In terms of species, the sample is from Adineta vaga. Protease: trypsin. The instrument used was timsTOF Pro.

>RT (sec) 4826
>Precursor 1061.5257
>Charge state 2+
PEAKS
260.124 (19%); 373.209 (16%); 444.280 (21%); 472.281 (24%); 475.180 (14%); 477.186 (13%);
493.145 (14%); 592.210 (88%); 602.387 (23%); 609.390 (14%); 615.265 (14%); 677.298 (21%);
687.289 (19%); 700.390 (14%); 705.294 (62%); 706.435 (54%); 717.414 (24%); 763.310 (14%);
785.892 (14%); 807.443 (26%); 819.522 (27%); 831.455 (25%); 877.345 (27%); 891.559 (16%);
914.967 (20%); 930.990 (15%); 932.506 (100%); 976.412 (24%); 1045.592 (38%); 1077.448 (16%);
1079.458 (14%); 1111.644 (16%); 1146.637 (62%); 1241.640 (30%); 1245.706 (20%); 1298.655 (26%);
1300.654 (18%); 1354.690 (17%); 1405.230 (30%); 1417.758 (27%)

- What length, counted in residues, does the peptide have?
  The peptide is 20 residues long.

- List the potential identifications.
  MMVDDIGDVTITNDGATILK
Confidence in the match: 0.99
Could also be: nothing close

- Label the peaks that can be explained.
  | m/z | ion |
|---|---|
| 602.387 | y6 |
| 717.414 | y7 |
| 831.455 | y8 |
| 932.506 | y9 |
| 1045.592 | y10 |
| 1146.637 | y11 |
| 1245.706 | y12 |
| 1417.758 | y14 |
| 477.186 | b4 |
| 592.210 | b5 |
| 705.294 | b6 |
| 877.345 | b8 |
| 976.412 | b9 |
| 1077.448 | b10 |
| 700.390 | y7-NH3 |
| 687.289 | b6-H2O |
| 677.298 | a6 |
Likely also present: TTGIVLDSGDGVTHDVPIYEGYALPHAILR/3 at m/z 1060.55, with b3 260.124, b4 373.209, y6 706.435, y7 819.522